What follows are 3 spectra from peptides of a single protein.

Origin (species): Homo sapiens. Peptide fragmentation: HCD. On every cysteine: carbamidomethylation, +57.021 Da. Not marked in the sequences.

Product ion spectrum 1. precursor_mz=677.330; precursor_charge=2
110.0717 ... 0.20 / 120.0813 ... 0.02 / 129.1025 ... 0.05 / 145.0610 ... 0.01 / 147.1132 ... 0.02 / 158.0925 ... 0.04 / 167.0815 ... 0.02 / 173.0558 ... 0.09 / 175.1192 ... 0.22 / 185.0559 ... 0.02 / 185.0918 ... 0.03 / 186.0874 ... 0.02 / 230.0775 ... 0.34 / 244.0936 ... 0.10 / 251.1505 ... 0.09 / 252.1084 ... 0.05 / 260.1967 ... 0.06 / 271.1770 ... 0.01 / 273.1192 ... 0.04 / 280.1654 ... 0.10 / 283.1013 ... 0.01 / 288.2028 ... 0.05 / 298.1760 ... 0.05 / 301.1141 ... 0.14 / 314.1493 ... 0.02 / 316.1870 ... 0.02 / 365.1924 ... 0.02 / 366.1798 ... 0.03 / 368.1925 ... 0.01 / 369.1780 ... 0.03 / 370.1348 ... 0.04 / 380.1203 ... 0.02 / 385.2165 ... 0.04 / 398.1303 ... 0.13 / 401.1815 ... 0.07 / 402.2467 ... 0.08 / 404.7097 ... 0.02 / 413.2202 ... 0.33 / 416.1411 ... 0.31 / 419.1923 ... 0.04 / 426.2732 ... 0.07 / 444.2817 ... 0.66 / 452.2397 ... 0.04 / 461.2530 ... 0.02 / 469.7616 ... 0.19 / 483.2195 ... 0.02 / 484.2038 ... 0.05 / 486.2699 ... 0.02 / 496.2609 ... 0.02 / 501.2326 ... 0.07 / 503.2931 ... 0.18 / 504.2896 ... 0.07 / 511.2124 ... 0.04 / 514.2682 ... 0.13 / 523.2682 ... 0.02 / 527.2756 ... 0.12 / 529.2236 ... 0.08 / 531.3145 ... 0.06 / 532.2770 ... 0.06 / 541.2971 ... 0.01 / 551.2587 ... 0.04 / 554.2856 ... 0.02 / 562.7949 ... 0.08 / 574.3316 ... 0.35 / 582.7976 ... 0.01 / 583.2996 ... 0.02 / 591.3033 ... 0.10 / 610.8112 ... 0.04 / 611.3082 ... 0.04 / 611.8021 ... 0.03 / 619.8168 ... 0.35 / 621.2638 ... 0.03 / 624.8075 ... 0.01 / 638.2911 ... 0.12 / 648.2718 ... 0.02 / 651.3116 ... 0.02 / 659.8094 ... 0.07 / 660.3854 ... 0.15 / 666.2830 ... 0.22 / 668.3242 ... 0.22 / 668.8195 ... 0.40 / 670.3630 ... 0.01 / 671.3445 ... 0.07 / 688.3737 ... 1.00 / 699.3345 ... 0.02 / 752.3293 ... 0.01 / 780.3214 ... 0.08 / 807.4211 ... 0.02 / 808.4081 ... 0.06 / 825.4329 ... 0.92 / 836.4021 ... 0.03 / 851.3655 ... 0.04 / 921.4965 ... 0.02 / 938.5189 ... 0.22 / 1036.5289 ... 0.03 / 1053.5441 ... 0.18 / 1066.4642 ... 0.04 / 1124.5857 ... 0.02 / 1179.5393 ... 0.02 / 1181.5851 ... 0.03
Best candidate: DGGADLHNATNLR [99%]
Fragment ions: 110.0717 -> immonium H, 145.0610 -> a2, 158.0925 -> y1-17, 173.0558 -> b2, 175.1192 -> y1, 186.0874 -> int. NA, 230.0775 -> b3, 244.0936 -> int. GAD, 251.1505 -> int. LH, 252.1084 -> int. HN, 271.1770 -> y2-17, 273.1192 -> a4, 283.1013 -> b4-18, 288.2028 -> y2, 301.1141 -> b4, 365.1924 -> int. LHN, 366.1798 -> int. DLH, 385.2165 -> y3-17, 398.1303 -> b5-18, 401.1815 -> int. NATN, 402.2467 -> y3, 404.7097 -> y7-17^2+, 413.2202 -> y7^2+, 416.1411 -> b5, 461.2530 -> y8-17^2+, 469.7616 -> y8^2+, 486.2699 -> y4-17, 501.2326 -> a6, 503.2931 -> y4, 511.2124 -> b6-18, 527.2756 -> y9^2+, 529.2236 -> b6, 554.2856 -> y10-17^2+, 562.7949 -> y10^2+, 574.3316 -> y5, 582.7976 -> y11-17^2+, 583.2996 -> y11-17^2+ iso1, 591.3033 -> y11^2+, 610.8112 -> y12-18^2+, 611.3082 -> y12-17^2+, 619.8168 -> y12^2+, 638.2911 -> a7, 648.2718 -> b7-18, 666.2830 -> b7, 668.3242 -> precursor-18^2+, 668.8195 -> precursor-17^2+, 670.3630 -> y6-18, 671.3445 -> y6-17, 688.3737 -> y6, 752.3293 -> a8, 780.3214 -> b8, 807.4211 -> y7-18, 808.4081 -> y7-17, 825.4329 -> y7, 851.3655 -> b9, 921.4965 -> y8-17, 938.5189 -> y8, 1053.5441 -> y9, 1066.4642 -> b11, 1124.5857 -> y10, 1179.5393 -> b12

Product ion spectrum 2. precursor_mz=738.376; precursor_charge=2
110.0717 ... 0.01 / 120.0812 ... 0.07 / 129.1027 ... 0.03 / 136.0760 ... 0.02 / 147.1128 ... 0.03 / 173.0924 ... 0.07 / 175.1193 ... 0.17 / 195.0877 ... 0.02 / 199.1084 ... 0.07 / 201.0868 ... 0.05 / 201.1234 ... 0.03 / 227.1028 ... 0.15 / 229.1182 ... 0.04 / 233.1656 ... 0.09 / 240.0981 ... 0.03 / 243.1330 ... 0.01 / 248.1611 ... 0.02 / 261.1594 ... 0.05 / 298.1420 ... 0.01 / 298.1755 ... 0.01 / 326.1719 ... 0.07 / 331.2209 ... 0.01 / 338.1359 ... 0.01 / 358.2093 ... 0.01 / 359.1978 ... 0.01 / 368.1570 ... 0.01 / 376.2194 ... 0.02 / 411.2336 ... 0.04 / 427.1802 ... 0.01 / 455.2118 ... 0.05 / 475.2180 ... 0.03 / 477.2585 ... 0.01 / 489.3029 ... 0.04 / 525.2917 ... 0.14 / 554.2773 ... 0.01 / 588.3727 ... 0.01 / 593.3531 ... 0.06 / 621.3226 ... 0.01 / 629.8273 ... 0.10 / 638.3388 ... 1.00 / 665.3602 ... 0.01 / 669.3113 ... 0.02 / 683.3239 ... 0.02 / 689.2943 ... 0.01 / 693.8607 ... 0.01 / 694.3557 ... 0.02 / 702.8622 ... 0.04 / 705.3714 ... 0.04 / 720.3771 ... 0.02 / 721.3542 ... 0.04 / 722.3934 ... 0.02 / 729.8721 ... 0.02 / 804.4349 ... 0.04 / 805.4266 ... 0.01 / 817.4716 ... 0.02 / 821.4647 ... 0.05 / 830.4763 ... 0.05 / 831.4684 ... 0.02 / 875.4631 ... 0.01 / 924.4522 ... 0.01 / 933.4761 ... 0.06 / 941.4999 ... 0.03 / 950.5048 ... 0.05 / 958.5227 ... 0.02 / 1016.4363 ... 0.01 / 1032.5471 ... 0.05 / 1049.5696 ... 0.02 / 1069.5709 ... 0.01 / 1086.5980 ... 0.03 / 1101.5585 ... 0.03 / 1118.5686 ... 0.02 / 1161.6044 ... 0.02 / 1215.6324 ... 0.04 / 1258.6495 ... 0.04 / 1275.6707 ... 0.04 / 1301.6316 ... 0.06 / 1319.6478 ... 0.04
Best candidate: AEPEVEVEVYRR [90%]
Fragment ions: 136.0760 -> immonium Y, 173.0924 -> a2, 175.1193 -> y1, 199.1084 -> int. EP-28, 201.0868 -> b2, 201.1234 -> int. EV-28, 227.1028 -> int. EP, 229.1182 -> int. EV, 298.1420 -> b3, 326.1719 -> int. PEV, 331.2209 -> y2, 411.2336 -> y6^2+, 427.1802 -> b4, 455.2118 -> int. EPEV, 477.2585 -> y3-17, 525.2917 -> y8^2+, 593.3531 -> y4, 629.8273 -> y10-17^2+, 638.3388 -> y10^2+, 683.3239 -> int. PEVEVE, 693.8607 -> y11-18^2+, 694.3557 -> y11-17^2+, 702.8622 -> y11^2+, 705.3714 -> y5-17, 722.3934 -> y5, 729.8721 -> precursor-17^2+, 804.4349 -> y6-17, 821.4647 -> y6, 933.4761 -> y7-17, 950.5048 -> y7, 1032.5471 -> y8-17, 1049.5696 -> y8, 1161.6044 -> y9-17, 1258.6495 -> y10-17, 1275.6707 -> y10, 1301.6316 -> b11

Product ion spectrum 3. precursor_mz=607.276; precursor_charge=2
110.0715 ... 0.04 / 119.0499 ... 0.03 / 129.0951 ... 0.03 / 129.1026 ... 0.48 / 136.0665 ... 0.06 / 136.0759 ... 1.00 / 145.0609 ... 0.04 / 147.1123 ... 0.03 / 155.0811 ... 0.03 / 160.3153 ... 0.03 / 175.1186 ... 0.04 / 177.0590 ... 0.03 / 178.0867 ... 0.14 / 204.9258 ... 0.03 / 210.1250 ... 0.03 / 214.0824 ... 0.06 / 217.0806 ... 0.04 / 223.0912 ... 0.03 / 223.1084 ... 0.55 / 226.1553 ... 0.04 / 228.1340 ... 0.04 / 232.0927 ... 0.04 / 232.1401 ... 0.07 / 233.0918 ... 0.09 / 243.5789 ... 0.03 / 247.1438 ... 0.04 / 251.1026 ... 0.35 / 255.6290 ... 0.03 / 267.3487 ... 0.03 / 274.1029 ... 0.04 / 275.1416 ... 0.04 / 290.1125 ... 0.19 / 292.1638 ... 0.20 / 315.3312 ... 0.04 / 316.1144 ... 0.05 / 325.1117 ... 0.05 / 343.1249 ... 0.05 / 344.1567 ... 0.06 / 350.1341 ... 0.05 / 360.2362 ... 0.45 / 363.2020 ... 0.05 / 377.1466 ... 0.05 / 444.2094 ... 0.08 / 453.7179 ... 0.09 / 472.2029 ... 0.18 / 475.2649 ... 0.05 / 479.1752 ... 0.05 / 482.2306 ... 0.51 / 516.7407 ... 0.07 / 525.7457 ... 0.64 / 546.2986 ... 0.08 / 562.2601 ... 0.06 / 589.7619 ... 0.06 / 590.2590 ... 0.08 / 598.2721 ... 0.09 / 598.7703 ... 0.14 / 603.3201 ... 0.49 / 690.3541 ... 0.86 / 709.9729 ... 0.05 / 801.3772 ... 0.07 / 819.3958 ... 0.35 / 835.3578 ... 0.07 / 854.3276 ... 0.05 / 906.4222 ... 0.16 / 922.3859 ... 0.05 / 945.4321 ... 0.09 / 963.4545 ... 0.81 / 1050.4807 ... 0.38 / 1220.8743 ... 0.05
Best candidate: YSGSESGADGRK [99%]
Fragment ions: 129.1026 -> y1-18, 136.0759 -> immonium Y, 145.0609 -> int. SG, 147.1123 -> y1, 214.0824 -> int. SGS-18, 217.0806 -> int. SE, 223.1084 -> a2, 232.0927 -> int. SGS, 233.0918 -> b2-18, 251.1026 -> b2, 274.1029 -> int. GSE, 290.1125 -> b3-18, 360.2362 -> y3, 377.1466 -> b4-18, 453.7179 -> y9^2+, 475.2649 -> y4, 482.2306 -> y10^2+, 516.7407 -> y11-18^2+, 525.7457 -> y11^2+, 546.2986 -> y5, 598.2721 -> precursor-18^2+, 598.7703 -> precursor-17^2+, 603.3201 -> y6, 690.3541 -> y7, 801.3772 -> y8-18, 819.3958 -> y8, 854.3276 -> b9, 906.4222 -> y9, 945.4321 -> y10-18, 963.4545 -> y10, 1050.4807 -> y11

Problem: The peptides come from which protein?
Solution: Uncharacterized protein KIAA0930 (KIAA0930, Q6ICG6).

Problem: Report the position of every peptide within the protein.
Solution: YSGSESGADGRK (61-72), AEPEVEVEVYRR (74-85), DGGADLHNATNLR (336-348).

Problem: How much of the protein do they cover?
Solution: The protein has 404 residues and they cover 37 of them (9%).